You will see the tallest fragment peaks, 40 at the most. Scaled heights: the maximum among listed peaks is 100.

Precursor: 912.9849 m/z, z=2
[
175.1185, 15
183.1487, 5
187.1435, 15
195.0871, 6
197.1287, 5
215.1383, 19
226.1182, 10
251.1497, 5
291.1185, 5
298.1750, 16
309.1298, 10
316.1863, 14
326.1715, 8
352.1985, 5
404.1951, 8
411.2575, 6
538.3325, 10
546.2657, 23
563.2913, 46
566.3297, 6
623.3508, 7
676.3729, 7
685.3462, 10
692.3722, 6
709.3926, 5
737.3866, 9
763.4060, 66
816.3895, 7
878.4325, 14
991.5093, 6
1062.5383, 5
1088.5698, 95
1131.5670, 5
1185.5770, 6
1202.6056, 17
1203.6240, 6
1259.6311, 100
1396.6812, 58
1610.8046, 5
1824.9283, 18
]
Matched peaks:
y1: 175.1185
a2: 187.1435
HG internal: 195.0871
b2-H2O: 197.1287
b2: 215.1383
PQ internal: 226.1182
LH internal: 251.1497
b3-H2O: 298.1750
HGN internal: 309.1298
b3: 316.1863
PID internal: 326.1715
TLH internal: 352.1985
b4-H2O: 411.2575
a5: 538.3325
y4-NH3: 546.2657
y4: 563.2913
b5: 566.3297
b6: 623.3508
y5: 676.3729
a7: 709.3926
b7: 737.3866
y6: 763.4060
y7: 878.4325
y8: 991.5093
b10: 1062.5383
y9: 1088.5698
b11-H2O: 1131.5670
y10-NH3: 1185.5770
y10: 1202.6056
y11: 1259.6311
y12: 1396.6812
y14: 1610.8046
Candidate: TLTLHGNPIDSIPQYR, probability 99%
Molecular formula: C81H129N23O25
Calculated mass: 1823.9530 Da
Mass error: +1.2 ppm
Share of listed intensity explained: 91%
Bonds covered: 12 of 15
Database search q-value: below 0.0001
From protein: Leucine-rich repeat-containing protein 51 (g.16398, A0A1B6GS89)
Protein positions: 143-158
Precursor neutral mass: 1823.955 Da
Residues the ladder does not order: T1-L2, P13-Y15

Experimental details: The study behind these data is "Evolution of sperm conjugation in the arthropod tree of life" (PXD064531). The protease used was trypsin. The mass spectrometer used for acquisition was Orbitrap Fusion Lumos.